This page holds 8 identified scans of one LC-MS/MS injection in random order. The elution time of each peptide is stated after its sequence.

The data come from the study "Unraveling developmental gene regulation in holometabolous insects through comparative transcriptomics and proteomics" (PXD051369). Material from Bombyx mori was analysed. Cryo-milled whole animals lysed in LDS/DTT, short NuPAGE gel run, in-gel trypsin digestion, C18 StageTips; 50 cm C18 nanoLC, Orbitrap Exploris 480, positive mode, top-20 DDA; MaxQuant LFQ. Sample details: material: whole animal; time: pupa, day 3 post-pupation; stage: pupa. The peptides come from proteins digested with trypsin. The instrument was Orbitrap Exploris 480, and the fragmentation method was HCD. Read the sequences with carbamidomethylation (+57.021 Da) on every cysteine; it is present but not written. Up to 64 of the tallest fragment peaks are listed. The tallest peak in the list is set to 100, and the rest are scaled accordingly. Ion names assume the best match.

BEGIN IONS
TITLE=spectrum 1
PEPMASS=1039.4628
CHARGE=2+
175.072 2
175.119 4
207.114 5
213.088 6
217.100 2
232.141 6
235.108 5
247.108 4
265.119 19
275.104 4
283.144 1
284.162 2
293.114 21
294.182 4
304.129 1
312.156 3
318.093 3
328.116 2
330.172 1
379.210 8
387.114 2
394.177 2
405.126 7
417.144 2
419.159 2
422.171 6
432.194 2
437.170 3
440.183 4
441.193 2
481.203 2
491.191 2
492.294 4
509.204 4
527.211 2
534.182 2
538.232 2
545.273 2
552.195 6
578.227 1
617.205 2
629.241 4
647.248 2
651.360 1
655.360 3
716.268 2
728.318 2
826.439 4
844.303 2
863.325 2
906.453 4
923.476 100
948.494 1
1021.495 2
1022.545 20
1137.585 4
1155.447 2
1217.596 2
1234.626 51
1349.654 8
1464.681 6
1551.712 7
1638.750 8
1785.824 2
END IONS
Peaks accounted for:
mz,ion
175.119,y1+
232.141,y2+
379.210,y3+
492.294,y4+
655.360,y5+
923.476,y8+
1022.545,y9+
1234.626,y11+
1349.654,y12+
1464.681,y13+
1551.712,y14+
1638.750,y15+
1785.824,y16+
293.114,b2+
440.183,b3+
527.211,b4+
844.303,b7+
1155.447,b10+
906.453,y8-NH3+
1217.596,y11-NH3+
275.104,b2-H2O+
422.171,b3-H2O+
509.204,b4-H2O+
265.119,a2+
175.072,SS internal
207.114,FS-CO internal
213.088,DP internal
217.100,FS-H2O internal
235.108,FS internal
312.156,PDV internal
318.093,SDD internal
328.116,DDP internal
405.126,SSDD internal
437.170,FSSD internal
545.273,PGNYI internal
Candidate sequences:
- EYFSSDDPDVPGNYIFGR | 99%
RT: 98.7 min

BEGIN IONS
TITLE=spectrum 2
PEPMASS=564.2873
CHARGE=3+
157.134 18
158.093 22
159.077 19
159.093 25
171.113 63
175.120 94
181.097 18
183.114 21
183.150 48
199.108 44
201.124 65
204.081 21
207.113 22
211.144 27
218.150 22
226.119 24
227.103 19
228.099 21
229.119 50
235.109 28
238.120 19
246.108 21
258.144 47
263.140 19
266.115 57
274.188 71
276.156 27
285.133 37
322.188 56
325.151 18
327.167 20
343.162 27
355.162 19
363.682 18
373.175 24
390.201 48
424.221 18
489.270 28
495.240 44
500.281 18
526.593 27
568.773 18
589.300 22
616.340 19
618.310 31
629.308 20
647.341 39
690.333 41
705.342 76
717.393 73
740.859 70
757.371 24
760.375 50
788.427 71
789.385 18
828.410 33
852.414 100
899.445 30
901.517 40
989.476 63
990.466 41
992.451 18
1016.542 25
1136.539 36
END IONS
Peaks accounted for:
mz,ion
276.156,y2+
390.201,y3+
489.270,y4+
618.310,y5+
705.342,y6+
852.414,y7+
989.476,y8+
495.240,y8++
1136.539,y9+
568.773,y9++
690.333,y12++
740.859,y13++
789.385,y14++
526.593,y14+++
211.144,b2+
258.144,y2-H2O+
373.175,y3-NH3+
183.150,a2+
228.099,TGS-H2O internal
246.108,TGS internal
325.151,EVN-H2O internal
343.162,EVN internal
589.300,PTGSVF internal
Candidate sequences:
- LPTGSVFHFSEVNEK | 99%
RT: 77.2 min

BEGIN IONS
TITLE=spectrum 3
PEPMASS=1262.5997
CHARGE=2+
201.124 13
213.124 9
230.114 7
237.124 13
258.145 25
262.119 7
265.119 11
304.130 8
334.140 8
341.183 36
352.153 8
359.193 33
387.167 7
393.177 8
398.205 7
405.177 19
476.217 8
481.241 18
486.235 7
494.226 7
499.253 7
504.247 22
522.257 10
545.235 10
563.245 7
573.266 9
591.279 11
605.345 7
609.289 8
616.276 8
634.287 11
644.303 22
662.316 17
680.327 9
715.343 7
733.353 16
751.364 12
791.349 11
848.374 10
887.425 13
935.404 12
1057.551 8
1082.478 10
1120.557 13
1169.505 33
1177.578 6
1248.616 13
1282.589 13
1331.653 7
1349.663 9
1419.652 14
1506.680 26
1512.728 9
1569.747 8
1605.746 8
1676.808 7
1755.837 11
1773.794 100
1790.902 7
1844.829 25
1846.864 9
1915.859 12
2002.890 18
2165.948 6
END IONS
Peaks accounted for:
mz,ion
262.119,y2+
791.349,y7+
848.374,y8+
935.404,y9+
1082.478,y10+
1169.505,y11+
1282.589,y12+
1419.652,y13+
1506.680,y14+
1605.746,y15+
887.425,y17++
258.145,b3+
359.193,b4+
522.257,b5+
609.289,b6+
680.327,b7+
751.364,b8+
1755.837,y17-H2O+
341.183,b4-H2O+
504.247,b5-H2O+
591.279,b6-H2O+
662.316,b7-H2O+
733.353,b8-H2O+
201.124,VT internal
230.114,SAA internal
237.124,TY-CO internal
265.119,TY internal
334.140,TYS-H2O internal
352.153,TYS internal
393.177,YSAA internal
605.345,PAVSHI internal
Candidate sequences:
- SAVTYSAAPAVSHISFSGHGATYGW | 99%
RT: 91.9 min

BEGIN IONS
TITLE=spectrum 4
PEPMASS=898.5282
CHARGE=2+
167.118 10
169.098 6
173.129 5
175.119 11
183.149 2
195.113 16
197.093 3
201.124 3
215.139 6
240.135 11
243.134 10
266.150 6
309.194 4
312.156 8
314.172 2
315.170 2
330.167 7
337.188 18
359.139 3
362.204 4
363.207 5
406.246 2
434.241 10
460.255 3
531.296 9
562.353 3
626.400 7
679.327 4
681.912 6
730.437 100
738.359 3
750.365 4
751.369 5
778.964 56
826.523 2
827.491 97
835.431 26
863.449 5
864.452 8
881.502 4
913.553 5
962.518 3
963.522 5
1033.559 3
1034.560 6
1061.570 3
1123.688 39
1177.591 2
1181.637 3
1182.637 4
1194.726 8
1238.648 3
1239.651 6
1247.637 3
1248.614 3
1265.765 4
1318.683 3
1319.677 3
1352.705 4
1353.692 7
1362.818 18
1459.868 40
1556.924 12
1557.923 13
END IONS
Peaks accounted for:
mz,ion
175.119,y1+
626.400,y6+
826.523,y8+
913.553,y9+
1123.688,y11+
562.353,y11++
1194.726,y12+
1265.765,y13+
1362.818,y14+
681.912,y14++
1459.868,y15+
730.437,y15++
1556.924,y16+
778.964,y16++
827.491,y17++
240.135,b3+
337.188,b4+
434.241,b5+
531.296,b6+
309.194,a4+
406.246,a5+
167.118,PP-CO internal
169.098,AP internal
173.129,IS-CO internal
195.113,PP internal
201.124,IS internal
266.150,APP internal
363.207,APPP internal
460.255,PPPPA internal
1557.923,y16+ M+1
Candidate sequences:
- AAPPPPAAPISSIPVAAIR | 99%
Probably mixed in: LESINGFAVLATTDGSAK, 2+, precursor 897.47. Ions: b2+ 243.134, b3+ 330.167, y4+ 362.204, y7+ 679.327, y8+ 750.365, y9+ 863.449, y10+ 962.518, y11+ 1033.559
RT: 97.7 min

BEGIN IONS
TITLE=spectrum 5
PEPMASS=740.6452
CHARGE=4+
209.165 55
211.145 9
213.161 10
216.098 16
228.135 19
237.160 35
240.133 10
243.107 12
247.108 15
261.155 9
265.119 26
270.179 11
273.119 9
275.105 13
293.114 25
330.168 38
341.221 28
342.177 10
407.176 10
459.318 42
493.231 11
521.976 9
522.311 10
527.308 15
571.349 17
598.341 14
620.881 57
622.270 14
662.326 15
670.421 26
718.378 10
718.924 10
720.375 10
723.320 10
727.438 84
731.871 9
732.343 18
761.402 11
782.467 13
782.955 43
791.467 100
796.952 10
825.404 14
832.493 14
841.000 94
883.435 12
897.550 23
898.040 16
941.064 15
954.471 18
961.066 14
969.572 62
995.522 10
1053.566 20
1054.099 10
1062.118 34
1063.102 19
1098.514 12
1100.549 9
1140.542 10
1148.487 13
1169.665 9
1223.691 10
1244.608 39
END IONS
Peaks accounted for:
mz,ion
459.318,y3+
571.349,y9++
620.881,y10++
670.421,y11++
727.438,y12++
791.467,y13++
841.000,y14++
897.550,y15++
941.064,y16++
969.572,y17++
1062.118,y19++
1169.665,y21++
330.168,b3+
493.231,b4+
622.270,b5+
718.924,y12-NH3++
782.467,y13-H2O++
782.955,y13-NH3++
832.493,y14-NH3++
961.066,y17-NH3++
1148.487,b11-H2O+
213.161,IV internal
216.098,SQ internal
228.135,VQ internal
265.119,EY-CO internal
273.119,SQG internal
275.105,EY-H2O internal
293.114,EY internal
341.221,IVQ internal
342.177,VQN internal
Candidate sequences:
- SLEYESQGQGSIVQNVVNNLIIDKRR | 99%
RT: 104.9 min

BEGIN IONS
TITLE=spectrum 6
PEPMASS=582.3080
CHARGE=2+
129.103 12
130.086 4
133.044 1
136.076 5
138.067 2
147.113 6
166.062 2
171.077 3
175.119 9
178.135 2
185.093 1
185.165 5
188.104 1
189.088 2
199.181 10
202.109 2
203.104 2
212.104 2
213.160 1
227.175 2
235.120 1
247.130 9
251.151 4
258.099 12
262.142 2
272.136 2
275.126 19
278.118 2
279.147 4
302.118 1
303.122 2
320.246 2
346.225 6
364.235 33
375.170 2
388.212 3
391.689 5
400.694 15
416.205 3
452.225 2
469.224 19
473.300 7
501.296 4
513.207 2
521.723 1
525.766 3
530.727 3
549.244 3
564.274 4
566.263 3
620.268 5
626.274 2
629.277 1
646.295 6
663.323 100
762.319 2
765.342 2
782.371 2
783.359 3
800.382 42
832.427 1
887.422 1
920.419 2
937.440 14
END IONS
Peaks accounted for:
mz,ion
175.119,y1+
452.225,y3+
663.323,y5+
800.382,y6+
400.694,y6++
937.440,y7+
469.224,y7++
525.766,y8++
227.175,b2+
364.235,b3+
501.296,b4+
251.151,b4++
272.136,y2-NH3+
549.244,y4-NH3+
275.126,y4-NH3++
646.295,y5-NH3+
783.359,y6-NH3+
920.419,y7-NH3+
346.225,b3-H2O+
199.181,a2+
473.300,a4+
212.104,PN internal
235.120,HP internal
375.170,PNY internal
388.212,IHH internal
136.076,imm(Y)
Candidate sequences:
- IIHHPNYNR | 99%
RT: 21.8 min

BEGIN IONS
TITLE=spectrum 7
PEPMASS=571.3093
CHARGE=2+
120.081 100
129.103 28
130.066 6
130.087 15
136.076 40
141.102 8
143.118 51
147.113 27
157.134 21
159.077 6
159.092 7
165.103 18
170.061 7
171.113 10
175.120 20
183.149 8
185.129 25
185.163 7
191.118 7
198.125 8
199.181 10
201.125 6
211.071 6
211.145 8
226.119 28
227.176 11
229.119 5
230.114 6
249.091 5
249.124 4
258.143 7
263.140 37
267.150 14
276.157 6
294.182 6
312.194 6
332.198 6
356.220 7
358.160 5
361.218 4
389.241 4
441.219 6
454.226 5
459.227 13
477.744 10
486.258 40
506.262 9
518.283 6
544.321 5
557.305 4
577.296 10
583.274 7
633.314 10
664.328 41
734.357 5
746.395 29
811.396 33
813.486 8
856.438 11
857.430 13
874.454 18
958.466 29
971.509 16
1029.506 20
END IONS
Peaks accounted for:
mz,ion
147.113,y1+
276.157,y2+
389.241,y3+
518.283,y4+
633.314,y5+
746.395,y6+
874.454,y7+
971.509,y8+
486.258,y8++
171.113,b2+
129.103,y1-H2O+
130.087,y1-NH3+
258.143,y2-H2O+
856.438,y7-H2O+
857.430,y7-NH3+
477.744,y8-NH3++
143.118,a2+
358.160,LDE internal
583.274,PQLDE internal
Candidate sequences:
- GIPQLDELEK | 99%
RT: 78.8 min

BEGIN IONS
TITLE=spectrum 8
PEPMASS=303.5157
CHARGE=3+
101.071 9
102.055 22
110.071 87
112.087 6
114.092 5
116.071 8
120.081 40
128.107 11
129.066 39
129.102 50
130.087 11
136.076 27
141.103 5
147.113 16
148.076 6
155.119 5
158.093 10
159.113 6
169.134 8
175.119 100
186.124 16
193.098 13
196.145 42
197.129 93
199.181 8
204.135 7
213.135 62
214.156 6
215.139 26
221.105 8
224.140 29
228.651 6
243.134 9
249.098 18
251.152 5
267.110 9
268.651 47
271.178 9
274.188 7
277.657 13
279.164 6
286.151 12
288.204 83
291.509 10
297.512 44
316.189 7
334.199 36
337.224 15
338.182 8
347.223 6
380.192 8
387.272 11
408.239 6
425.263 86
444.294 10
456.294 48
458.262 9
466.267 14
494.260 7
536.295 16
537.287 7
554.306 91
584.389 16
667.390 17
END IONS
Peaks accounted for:
mz,ion
175.119,y1+
288.204,y2+
425.263,y3+
213.135,y3++
554.306,y4+
277.657,y4++
667.390,y5+
334.199,y5++
158.093,y1-NH3+
271.178,y2-NH3+
408.239,y3-NH3+
536.295,y4-H2O+
268.651,y4-H2O++
224.140,b2-H2O+
337.224,b3-H2O+
466.267,b4-H2O+
101.071,a1+
214.156,a2+
297.512,precursor-H2O+++
215.139,IE-CO internal
243.134,IE internal
249.098,EH-H2O internal
251.152,HL internal
267.110,EH internal
380.192,IEH internal
102.055,imm(E)
110.071,imm(H)
112.087,imm(R-NH3)
Candidate sequences:
- QIIEHLR | 99%
RT: 38.6 min